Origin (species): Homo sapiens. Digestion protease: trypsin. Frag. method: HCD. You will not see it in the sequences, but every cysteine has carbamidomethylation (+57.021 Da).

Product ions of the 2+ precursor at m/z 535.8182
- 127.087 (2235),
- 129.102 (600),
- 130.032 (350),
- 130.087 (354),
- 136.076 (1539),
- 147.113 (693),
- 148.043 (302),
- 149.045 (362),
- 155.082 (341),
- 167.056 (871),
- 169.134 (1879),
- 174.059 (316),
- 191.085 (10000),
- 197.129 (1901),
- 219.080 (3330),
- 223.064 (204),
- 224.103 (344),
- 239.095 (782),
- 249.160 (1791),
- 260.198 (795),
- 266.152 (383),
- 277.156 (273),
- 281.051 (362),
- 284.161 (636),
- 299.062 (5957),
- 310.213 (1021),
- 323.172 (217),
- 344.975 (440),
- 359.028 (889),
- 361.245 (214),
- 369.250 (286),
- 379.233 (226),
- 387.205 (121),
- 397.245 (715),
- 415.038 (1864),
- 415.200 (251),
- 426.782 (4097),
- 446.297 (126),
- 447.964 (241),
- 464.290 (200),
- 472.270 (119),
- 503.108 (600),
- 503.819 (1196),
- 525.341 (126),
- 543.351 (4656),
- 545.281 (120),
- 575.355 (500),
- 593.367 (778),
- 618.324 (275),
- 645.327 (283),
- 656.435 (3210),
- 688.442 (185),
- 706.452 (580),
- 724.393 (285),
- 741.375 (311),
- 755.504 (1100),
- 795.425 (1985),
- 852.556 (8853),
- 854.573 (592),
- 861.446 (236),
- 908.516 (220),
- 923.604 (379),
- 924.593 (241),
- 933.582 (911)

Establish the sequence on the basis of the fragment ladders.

The 2+ precursor ion, m/z 535.8182, has neutral mass 1069.622 Da.

y ions in order from the C-terminus, measured from water plus a proton (19.018):
y1 147.113: +128.095 = K
y2 260.198: +113.085 = L/I
y ion 446.297: +186.099 = a gap, perhaps W, or S + V
y ion 543.351: +97.054 = P
y ion 656.435: +113.084 = L/I
y ion 755.504: +99.069 = V
y ion 852.556: +97.052 = P
End of the y ladder to MH+: 218.07 = a gap, perhaps A + M(+15.99), or M + S

b ions, from the N-terminus, starting at a proton (1.007):
b2 219.080: +218.073 = a gap, perhaps A + M(+15.99), or M + S
b4 415.200: +196.120 = a gap, perhaps P + V

From these steps alone: [gap 218.073]PVLP[gap 186.099]LK. I and L are not distinguished.

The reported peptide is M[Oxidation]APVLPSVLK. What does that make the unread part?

- M[Oxidation]A: calculated 218.073, observed 218.073
- SV: calculated 186.100, observed 186.099
The peptide's calculated mass is 1069.621 Da.

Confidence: 0.99
Fragment assignments:
129.10  y1-H2O
130.09  y1-NH3
147.11  y1
155.08  b2-CH4SO
169.13  PV-CO internal
191.09  a2
197.13  PV internal
219.08  b2
260.20  y2
266.15  PSV-H2O internal
284.16  PSV internal
310.21  PVL internal
369.25  y7-H2O^2
387.21  a4
397.25  VLPS internal
415.20  b4
426.78  y8^2
446.30  y4
464.29  b5-CH4SO
503.82  parent-CH4SO^2
525.34  y5-H2O
543.35  y5
593.37  PVLPSV internal
656.44  y6
755.50  y7
852.56  y8